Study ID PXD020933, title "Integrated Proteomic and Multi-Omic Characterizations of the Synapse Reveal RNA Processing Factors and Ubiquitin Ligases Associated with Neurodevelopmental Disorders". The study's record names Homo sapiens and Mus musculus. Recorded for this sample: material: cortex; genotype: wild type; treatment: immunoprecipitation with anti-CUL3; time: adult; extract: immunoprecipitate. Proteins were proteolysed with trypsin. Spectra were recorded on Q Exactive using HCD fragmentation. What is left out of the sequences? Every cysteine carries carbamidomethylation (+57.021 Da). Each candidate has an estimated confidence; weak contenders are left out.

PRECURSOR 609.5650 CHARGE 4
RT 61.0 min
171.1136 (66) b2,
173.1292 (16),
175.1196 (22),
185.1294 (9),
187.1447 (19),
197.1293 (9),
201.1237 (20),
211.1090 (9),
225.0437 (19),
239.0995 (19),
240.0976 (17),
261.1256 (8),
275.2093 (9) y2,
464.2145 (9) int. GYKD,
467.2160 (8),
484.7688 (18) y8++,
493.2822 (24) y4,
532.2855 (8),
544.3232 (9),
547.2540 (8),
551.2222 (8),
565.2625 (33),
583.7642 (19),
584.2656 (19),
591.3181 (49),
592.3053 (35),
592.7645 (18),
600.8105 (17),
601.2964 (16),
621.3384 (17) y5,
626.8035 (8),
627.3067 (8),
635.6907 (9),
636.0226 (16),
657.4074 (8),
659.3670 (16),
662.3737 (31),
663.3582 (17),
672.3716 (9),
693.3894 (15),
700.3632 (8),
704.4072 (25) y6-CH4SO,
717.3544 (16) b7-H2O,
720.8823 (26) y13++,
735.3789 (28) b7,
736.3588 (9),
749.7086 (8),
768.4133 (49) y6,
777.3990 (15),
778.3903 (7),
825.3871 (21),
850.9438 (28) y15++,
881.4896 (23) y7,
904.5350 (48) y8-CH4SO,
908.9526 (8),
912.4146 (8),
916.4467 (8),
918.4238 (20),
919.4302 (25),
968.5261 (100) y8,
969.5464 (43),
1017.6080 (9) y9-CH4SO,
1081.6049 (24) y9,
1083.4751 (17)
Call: AVTGYKDPYSGNTISLFQAM[Oxidation]KK [probable, 90%]
Formula: C109H171N27O34S
Monoisotopic mass: 2434.2202 Da
Precursor error: +4.4 ppm
Matched intensity: 41%
Backbone bonds with an ion: 10 of 21
From protein: Plectin (Plec, Q9QXS1)
Position in protein: 3576-3597
Residues whose order the peaks leave open: A1-V2, T3-D7, P8-Y9, S10-T13, A19-M20